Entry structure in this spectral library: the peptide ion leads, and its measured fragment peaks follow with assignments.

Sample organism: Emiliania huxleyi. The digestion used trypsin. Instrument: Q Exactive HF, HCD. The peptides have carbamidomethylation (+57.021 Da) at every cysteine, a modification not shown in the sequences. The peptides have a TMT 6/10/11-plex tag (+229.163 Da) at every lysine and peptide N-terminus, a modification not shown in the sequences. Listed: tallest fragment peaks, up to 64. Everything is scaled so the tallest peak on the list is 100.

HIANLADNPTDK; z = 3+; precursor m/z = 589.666
110.07 3 immonium H
120.08 9
141.07 2
158.09 3 internal AN-CO
171.11 9 internal PT-CO
173.15 8
175.12 10
175.16 3
176.16 6
183.11 4
185.06 2
185.13 4 internal IA
186.09 4 internal AN
186.15 5
188.16 5
195.08 3
199.11 4 internal PT
200.14 7 internal NL-CO
228.13 4 internal NL
229.17 3
230.17 100 intact tag
240.66 16 b2(2+)
248.18 7
273.21 5
276.18 19 b3(2+)
279.10 4
299.17 5 internal IAN
301.21 6
310.69 9
313.24 3
315.26 3
319.20 14
324.20 3 b4-H2O(2+)
332.70 4
333.20 83 b4(2+)
339.23 11 a1
343.25 3
345.21 10 y4(2+)
359.25 3 y1-NH3
366.23 3
367.23 77 b1
375.75 9
376.28 77 y1
385.20 5
389.74 14 b5(2+)
402.75 4
447.31 3
452.32 6 a2
473.29 3 y2-H2O
480.31 27 b2
491.30 27 y2
551.35 23 b3
557.37 4
574.34 2 y3-H2O
592.35 27 y3
602.34 11
637.40 3 a4
665.39 42 b4
671.39 3 y4-H2O
689.40 19 y4
778.48 4 b5
787.38 3
964.55 3 b7
1022.62 2
Assignment confidence: 99%

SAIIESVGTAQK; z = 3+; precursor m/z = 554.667
102.06 9 immonium E
115.09 5
133.04 13
136.08 4
141.07 7 internal GT-H2O
145.10 6 internal TA-CO
159.08 5 internal GT
159.11 10
173.09 4 internal TA
173.15 7
176.16 6
181.06 13
184.11 12
184.12 4
188.16 5
199.07 10
200.10 4 internal AQ
212.10 8
212.63 4
226.12 7
230.17 84 intact tag
232.14 4
243.13 4 internal IE
243.67 9
244.16 7 y2-NH3(2+)
248.18 6
255.17 24
263.14 4
269.17 9
304.69 7
312.16 7
313.20 4
313.24 4
317.20 10 b1
339.20 9
360.24 6 a2
367.23 7
376.28 80 y1
388.24 36 b2
424.25 19
444.27 5
473.33 12 a3
486.32 7 y2-H2O
487.31 31 y2-NH3
500.32 5
501.32 100 b3
504.33 39 y2
509.34 4
523.34 4
537.34 16
575.37 16 y3
608.37 15
614.41 52 b4
620.40 14
654.38 5
666.41 5
666.91 9
676.42 6 y4
677.39 8
715.43 10 y5-H2O
733.44 11 y5
743.45 27 b5
812.47 27 b6-H2O
830.48 15 b6
Assignment confidence: 99%

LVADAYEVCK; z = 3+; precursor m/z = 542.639
102.06 11 immonium E
110.07 7
119.05 7
120.08 11
133.04 5 immonium C(cam)
136.08 84 immonium Y
147.04 3
157.13 4
158.09 6
173.15 7
175.12 16
176.16 5
183.11 5
183.15 4
186.15 6
188.16 7
201.09 3
201.12 4
207.11 4
211.14 3
229.17 4
230.17 100 intact tag
248.18 19
260.14 4 y2-NH3(2+)
263.19 42
268.66 7 y2(2+)
274.19 4
288.20 9
293.11 5 internal YE
301.21 6
301.24 4
315.26 12 a1
317.20 3
329.24 6
331.22 3
343.25 20 b1
358.23 6
359.21 6
376.28 53 y1
400.28 4
414.29 5
429.30 4
433.30 5
442.32 12 b2
444.30 3
457.30 3
462.36 7
471.31 3
472.30 3
473.33 3
475.34 3
492.27 3
499.34 6
513.36 6 b3
536.31 37 y2
612.43 6
613.43 8
628.39 47 b4
635.38 11 y3
684.47 4
699.42 21 b5
862.49 4 b6
991.53 3 b7
1410.77 3
Assignment confidence: 99%

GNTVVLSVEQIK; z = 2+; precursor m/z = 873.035
110.07 19
120.08 7
136.08 6
158.09 4
163.09 4
173.15 8
175.12 14
176.16 7
183.15 8
186.15 9
188.16 12
200.14 3
201.12 3
211.14 6
213.09 4
229.17 4
230.17 100 intact tag
248.18 23
259.20 8 a1
273.21 5
287.19 36 b1
301.21 4
301.24 7
325.19 10
329.24 9
358.27 22 y1-H2O
359.21 4
373.24 4 a2
376.28 42 y1
386.26 21
400.28 4
401.23 10 b2
438.27 3
457.33 3
458.26 4
474.29 10 a3
475.34 7
484.27 3 b3-H2O
485.33 7
489.36 10 y2
502.28 20 b3
541.32 5
557.32 3
573.36 10 a4
583.34 3 b4-H2O
600.36 21
601.35 31 b4
617.42 6 y3
672.42 3 a5
699.42 5
700.42 22 b5
746.46 4 y4
812.50 14
813.50 23 b6
882.53 3 b7-H2O
900.54 6 b7
931.46 14
932.46 14
932.56 5 y6
944.56 4
1044.54 4
1045.54 5
1045.65 4 y7
1144.61 5
Assignment confidence: 99%